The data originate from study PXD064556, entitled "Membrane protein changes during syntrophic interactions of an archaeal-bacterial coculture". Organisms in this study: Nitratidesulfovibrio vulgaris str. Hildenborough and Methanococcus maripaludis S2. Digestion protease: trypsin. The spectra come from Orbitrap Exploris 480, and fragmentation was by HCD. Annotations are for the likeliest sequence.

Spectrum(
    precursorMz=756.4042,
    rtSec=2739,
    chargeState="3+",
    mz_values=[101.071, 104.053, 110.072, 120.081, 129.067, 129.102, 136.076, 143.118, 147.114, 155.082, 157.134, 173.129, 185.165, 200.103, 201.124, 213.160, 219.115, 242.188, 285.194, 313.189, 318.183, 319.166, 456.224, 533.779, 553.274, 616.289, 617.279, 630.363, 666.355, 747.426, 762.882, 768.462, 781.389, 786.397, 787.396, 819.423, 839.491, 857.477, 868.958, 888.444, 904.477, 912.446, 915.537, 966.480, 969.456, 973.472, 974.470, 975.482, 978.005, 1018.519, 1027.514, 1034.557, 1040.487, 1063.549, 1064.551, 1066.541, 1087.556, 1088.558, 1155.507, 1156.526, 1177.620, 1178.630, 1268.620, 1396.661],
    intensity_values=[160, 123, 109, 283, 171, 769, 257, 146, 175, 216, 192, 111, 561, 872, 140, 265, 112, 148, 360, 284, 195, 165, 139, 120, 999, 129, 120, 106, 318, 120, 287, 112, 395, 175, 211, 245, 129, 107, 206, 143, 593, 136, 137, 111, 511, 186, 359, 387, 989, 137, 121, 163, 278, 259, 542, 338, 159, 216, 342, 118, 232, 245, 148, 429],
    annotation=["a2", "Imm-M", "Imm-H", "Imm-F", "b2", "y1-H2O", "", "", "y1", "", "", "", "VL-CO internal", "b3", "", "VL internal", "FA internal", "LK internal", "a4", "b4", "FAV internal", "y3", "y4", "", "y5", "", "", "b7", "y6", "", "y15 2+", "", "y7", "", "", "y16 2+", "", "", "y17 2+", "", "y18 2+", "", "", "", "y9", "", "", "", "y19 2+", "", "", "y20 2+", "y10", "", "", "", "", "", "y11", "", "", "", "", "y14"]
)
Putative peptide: GAAIFAVLKGALDAGMDIPHGDK
Assignment confidence: 99%
Modified residues: none; Theoretical neutral mass: 2266.1780 Da; Matched intensity: 63%; Backbone bonds with an ion: 17 of 22; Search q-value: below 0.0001; Source protein: Large ribosomal subunit protein uL18 (rpl18, Q6LXD4); Species: Methanococcus maripaludis